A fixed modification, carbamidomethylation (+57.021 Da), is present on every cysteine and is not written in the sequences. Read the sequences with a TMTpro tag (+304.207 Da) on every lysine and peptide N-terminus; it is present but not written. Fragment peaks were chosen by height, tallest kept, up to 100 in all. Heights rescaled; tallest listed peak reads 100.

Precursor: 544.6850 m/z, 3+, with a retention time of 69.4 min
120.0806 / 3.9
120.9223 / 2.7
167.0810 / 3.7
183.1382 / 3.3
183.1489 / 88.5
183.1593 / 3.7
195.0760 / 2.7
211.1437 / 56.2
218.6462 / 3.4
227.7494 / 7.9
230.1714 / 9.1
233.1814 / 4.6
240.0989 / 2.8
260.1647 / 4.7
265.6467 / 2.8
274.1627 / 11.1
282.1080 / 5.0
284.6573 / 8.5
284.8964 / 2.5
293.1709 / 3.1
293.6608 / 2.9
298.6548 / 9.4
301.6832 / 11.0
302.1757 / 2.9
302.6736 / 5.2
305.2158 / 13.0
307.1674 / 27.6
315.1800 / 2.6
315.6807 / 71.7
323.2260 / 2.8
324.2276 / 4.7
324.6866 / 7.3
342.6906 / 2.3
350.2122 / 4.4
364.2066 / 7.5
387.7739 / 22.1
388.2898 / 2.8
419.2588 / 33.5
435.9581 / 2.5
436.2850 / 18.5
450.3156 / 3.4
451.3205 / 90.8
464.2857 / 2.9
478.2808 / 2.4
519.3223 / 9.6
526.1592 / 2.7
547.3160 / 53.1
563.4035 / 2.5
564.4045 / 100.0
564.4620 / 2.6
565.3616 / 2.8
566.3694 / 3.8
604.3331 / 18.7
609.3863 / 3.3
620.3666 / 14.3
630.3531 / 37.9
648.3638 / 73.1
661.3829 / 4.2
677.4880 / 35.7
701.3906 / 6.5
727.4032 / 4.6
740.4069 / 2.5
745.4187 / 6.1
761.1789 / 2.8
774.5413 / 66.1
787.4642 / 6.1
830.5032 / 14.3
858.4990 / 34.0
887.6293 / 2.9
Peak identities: y1 at 451.32; y2 at 564.40; y3 at 677.49; y4 at 774.54; y4++ at 387.77; y5 at 887.63; b1 at 419.26; b2 at 547.32; b3 at 648.36; b4 at 745.42; b5 at 858.50; b3-H2O at 630.35; b4-H2O at 727.40; a2 at 519.32; a3 at 620.37; a5 at 830.50; internal PL-CO at 183.15; internal PL at 211.14; internal LPL at 324.23; cleaved tag at 305.22
Match: NQTPLPLIK (almost certain)
Modifications: only the fixed ones | Share of listed intensity explained: 69% | Bonds covered: 8 of 8

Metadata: Sampled organism(s): Homo sapiens. The sample: material: cells. Digest: trypsin. MS2 fragmentation method: HCD.